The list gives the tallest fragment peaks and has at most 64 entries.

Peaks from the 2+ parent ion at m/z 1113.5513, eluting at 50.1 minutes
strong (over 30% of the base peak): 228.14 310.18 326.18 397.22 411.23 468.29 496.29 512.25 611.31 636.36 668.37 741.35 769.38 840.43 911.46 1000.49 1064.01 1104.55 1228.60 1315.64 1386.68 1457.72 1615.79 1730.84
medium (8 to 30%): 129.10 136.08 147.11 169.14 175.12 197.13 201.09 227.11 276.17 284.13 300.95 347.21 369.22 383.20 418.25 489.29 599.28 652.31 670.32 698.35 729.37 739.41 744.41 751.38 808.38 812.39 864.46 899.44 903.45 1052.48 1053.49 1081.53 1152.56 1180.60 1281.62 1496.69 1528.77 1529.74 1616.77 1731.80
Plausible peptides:
- VPEGLDSAAASS[+27.9949]ITC[+57.0215]AGVTTYK (confidence 80%)
Measured neutral mass: 2225.088 Da
Fragment assignments:
  1064.01 y21++
  1315.64 y12
  1386.68 y13
  1457.72 y14
  228.14 internal AGV
  611.31 b6
  468.29 a5
  1000.49 y9
  840.43 b9
  1615.79 y16
  397.22 internal PEGL
  1104.55 precursor-H2O++
  911.46 b10
  668.37 y6
  769.38 b8
  1228.60 y11
  326.18 b3
  411.23 y3
  310.18 y2
  496.29 b5
  197.13 b2
  284.13 internal PEG
  739.41 y7
  169.14 a2
  751.38 b8-H2O
  729.37 y14++
  1528.77 y15
  383.20 b4
  899.44 y8
  147.11 y1
  698.35 b7
  227.11 internal PE
  136.08 Y immonium
  129.10 y1-H2O
  599.28 internal PEGLDS

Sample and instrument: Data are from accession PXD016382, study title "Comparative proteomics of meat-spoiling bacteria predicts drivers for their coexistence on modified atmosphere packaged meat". Recorded for this sample: material: bacterial cells; medium: meat simulation medium; time: exponential growth phase. Digestion of the proteins employed trypsin. Measured on Q Exactive HF-X (HCD).